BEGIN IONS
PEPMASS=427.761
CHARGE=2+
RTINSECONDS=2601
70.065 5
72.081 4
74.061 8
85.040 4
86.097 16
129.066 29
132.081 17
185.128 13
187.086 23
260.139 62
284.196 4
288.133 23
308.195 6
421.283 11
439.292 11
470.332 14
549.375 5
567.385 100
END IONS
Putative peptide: TWPPLLK
Posterior probability: 85%
PTMs: none | Chemical formula: C43H67N9O9 | Intensity explained: 71% | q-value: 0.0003 | From protein: Anthranilate phosphoribosyltransferase (trpD, A0A9R0NU66) | Position in protein: 8-14 | Organism: Amycolatopsis mediterranei | Residues whose order the peaks leave open: T1-W2, P4-K7
Ion assignments:
y5+	567.385
a2+	260.139
b2+	288.133
imm. L/I	86.097
y4+	470.332
int. PPLL	421.283
a1+	74.061
int. PPL	308.195
imm. P	70.065
y5++	284.196

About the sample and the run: Derived from Amycolatopsis mediterranei S699. Recorded for this sample: material: cells. Proteolysis: trypsin. The mass spectrometer used for acquisition was Q Exactive.